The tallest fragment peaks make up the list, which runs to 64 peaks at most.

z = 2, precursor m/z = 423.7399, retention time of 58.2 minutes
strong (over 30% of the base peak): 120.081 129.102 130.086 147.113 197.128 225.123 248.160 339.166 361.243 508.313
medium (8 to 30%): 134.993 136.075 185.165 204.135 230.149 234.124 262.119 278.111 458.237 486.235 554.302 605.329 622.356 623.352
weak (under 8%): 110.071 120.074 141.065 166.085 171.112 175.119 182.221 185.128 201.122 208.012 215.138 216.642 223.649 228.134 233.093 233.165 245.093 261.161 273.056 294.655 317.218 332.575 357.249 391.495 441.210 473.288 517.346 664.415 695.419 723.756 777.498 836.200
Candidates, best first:
1. (pyro)-QLNFLTK: 99%
Mods: cyclisation to pyroglutamate on the N-terminus | Monoisotopic mass: 845.4647 Da | Error: +0.6 ppm | Species: Homo sapiens | Stretches of unproven order: Q1-L2
Fragment assignments: y2 at 248.160; a2 at 197.128; b3 at 339.166; y3 at 361.243; y1 at 147.113; imm F at 120.081; y1-H2O at 129.102; y4 at 508.313; b2 at 225.123; y1-NH3 at 130.086; y5 at 622.356; y5-NH3 at 605.329; y2-H2O at 230.149; b4 at 486.235; int(NF-CO) at 234.124; int(NF) at 262.119; a4 at 458.237; int(LT) at 215.138; int(FL-CO) at 233.165; int(LN) at 228.134; int(FL) at 261.161

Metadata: Taxon: Homo sapiens. The enzyme used for digestion was trypsin. Fragmentation: HCD.